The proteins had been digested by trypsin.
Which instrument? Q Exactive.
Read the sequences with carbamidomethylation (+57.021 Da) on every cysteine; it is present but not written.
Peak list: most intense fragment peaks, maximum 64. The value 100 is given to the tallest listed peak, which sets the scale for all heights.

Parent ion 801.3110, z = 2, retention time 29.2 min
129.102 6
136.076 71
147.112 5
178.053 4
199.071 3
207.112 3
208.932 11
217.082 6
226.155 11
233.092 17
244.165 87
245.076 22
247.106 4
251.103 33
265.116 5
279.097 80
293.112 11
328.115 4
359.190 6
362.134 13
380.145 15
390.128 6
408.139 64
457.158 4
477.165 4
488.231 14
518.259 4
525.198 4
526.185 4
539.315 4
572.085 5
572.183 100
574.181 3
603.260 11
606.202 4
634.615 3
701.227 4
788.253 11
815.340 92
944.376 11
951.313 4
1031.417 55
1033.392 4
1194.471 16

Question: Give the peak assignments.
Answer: y1 +K at 147.112, y2 +P at 244.165, y3 +D at 359.190, y4 +E at 488.231, y5 +D at 603.260, y7 +PD at 815.340, y8 +E at 944.376, y9 +S at 1031.417, y10 +Y at 1194.471, b2 +YD at 279.097, b3 +E at 408.139, y1-H2O at 129.102, y2-H2O at 226.155, b3-H2O at 390.128, a2 at 251.103, a3 at 380.145, internal SE-H2O at 199.071, internal SE at 217.082, internal DE at 245.076, internal EY-CO at 265.116, internal EY at 293.112, internal PDD at 328.115, internal EPDD at 457.158, internal PDDED at 572.183, immonium Y at 136.076

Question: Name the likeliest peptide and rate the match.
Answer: YDEYSEPDDEDPK
Estimated confidence: 99%
Next best: -

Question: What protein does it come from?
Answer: non-specific serine/threonine protein kinase (RAM_00255, A0A9R0U4W2), residues 307 to 319.

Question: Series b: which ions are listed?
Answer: b2 and b3.